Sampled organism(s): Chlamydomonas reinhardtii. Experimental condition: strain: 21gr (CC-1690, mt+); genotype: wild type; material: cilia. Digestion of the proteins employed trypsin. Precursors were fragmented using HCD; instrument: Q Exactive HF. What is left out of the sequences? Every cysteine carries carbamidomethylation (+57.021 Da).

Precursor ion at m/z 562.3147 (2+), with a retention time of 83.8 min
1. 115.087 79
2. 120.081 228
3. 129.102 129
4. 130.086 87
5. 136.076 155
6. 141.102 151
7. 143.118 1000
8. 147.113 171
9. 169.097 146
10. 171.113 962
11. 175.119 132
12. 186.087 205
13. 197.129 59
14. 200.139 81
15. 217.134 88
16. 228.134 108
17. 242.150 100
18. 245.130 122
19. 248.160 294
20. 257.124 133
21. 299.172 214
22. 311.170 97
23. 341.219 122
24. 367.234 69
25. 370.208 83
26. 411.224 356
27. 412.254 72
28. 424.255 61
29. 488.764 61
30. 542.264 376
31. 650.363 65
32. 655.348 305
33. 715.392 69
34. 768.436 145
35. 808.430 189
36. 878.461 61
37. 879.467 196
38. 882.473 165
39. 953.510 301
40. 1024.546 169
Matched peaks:
y1: 147.113
y2: 248.160
y3: 411.224
y4: 542.264
y5: 655.348
y6: 768.436
y7: 882.473
y8: 953.510
y9: 1024.546
b2: 171.113
b3: 242.150
y1-H2O: 129.102
y1-NH3: 130.086
a2: 143.118
int AN: 186.087
int NL-CO: 200.139
int NL: 228.134
int LM: 245.130
int AAN: 257.124
int ANL: 299.172
int NLL: 341.219
int AANL: 370.208
int ANLL: 412.254
imm Y: 136.076
Matches:
1. VAANLLMYTK (0.99)
Mods: none
Precursor mass error: +3.7 ppm
Share of listed intensity explained: 77%
Bond coverage: 9 of 9
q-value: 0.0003
Observed mass: 1122.615 Da
Termini: one end was not made by the enzyme
Order not shown by the fragments: none